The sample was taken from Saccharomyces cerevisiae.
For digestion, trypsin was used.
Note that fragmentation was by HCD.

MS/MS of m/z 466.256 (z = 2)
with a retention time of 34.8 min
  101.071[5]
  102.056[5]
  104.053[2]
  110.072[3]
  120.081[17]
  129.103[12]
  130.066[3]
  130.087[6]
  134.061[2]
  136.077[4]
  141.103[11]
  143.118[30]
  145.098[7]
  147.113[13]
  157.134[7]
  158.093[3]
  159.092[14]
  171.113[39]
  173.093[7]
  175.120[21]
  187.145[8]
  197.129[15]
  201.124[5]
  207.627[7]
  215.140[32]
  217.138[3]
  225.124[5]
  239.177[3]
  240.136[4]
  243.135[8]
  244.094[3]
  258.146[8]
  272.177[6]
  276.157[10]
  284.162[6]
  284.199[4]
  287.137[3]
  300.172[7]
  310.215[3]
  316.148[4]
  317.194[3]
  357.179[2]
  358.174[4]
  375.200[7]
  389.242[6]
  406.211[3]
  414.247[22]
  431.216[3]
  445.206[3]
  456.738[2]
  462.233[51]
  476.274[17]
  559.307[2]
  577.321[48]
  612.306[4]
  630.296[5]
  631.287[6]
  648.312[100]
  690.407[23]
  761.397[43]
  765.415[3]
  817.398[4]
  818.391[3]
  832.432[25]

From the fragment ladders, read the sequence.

Taking the precursor at m/z 466.256 with its charge of 2+, we get a neutral mass of 930.497 Da.

Start at 19.018 (water plus a proton) and follow the y series from the C-terminus:
y1 175.120: +156.102 = R
y3 375.200: +200.080 = a gap (could be A + E, or C + P, in either order)
y4 462.233: +87.033 = S
y5 648.312: +186.079 = W
y6 761.397: +113.085 = L/I
y7 832.432: +71.035 = A
From the end of the y ladder to the whole peptide (MH+): 99.07 = V

b series, read from the N-terminus, beginning at a proton (1.007):
b2 171.113: +170.106 = a gap (could be A + V, or G + L/I, in either order)
b3 284.199: +113.086 = L/I

Result: VALWS[200.080 Da]R, incomplete where a mass is shown. Read L as L or I.

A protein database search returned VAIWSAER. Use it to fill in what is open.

- AE: calculated 200.080, observed 200.080
Peptide mass: 930.492 Da (calculated).

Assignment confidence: 99%
What each peak is: {"y(5)": 648.312, "y(4)": 462.233, "y(6)": 761.397, "b(2)": 171.113, "a(2)": 143.118, "y(7)": 832.432, "y(1)": 175.120, "W immonium": 159.092, "internal-IW": 300.172, "y(3)": 375.200, "y(5)-17": 631.287, "internal-IW-28": 272.177, "y(5)-18": 630.296, "E immonium": 102.056, "y(5)-17(2+)": 316.148, "y(3)-17": 358.174, "b(3)": 284.199, "y(1)-17": 158.093, "y(4)-17": 445.206, "y(2)-17": 287.137}